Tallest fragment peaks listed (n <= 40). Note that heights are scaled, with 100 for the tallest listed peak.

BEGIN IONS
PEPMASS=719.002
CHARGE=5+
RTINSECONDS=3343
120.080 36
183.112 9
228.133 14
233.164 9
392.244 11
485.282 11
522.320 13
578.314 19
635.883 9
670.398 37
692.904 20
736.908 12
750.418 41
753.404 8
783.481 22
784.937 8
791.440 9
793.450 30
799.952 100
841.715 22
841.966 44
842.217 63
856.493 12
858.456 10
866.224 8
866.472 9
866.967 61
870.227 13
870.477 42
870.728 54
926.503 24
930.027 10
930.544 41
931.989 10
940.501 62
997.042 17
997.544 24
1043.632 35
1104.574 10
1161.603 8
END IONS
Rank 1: LNSQRLVFNRPFLM[Oxidation]FIVDNNILFLGKVNRP
Assignment confidence: 90%
Share of listed intensity explained: 68%
Cleavages seen: 14 of 29
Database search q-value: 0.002
From protein: Plasma serine protease inhibitor (SERPINA5, P05154)
Neutral mass: 3589.974 Da
Fragment matches:
485.282: y4
670.398: y6
783.481: y7
392.244: y7^2+
930.544: y8
1043.632: y9
522.320: y9^2+
635.883: y11^2+
692.904: y12^2+
750.418: y13^2+
799.952: y14^2+
856.493: y15^2+
930.027: y16^2+
228.133: b2
736.908: b12^2+
793.450: b13^2+
866.967: b14^2+
578.314: b14^3+
940.501: b15^2+
997.042: b16^2+
791.440: y14-17^2+
784.937: b13-17^2+
858.456: b14-17^2+
931.989: b15-17^2+
120.080: imm F
997.544: b16^2+ isotope

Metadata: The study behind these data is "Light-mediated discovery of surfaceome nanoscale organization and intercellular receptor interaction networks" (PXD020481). Proteolysis: trypsin. Acquired with HCD fragmentation.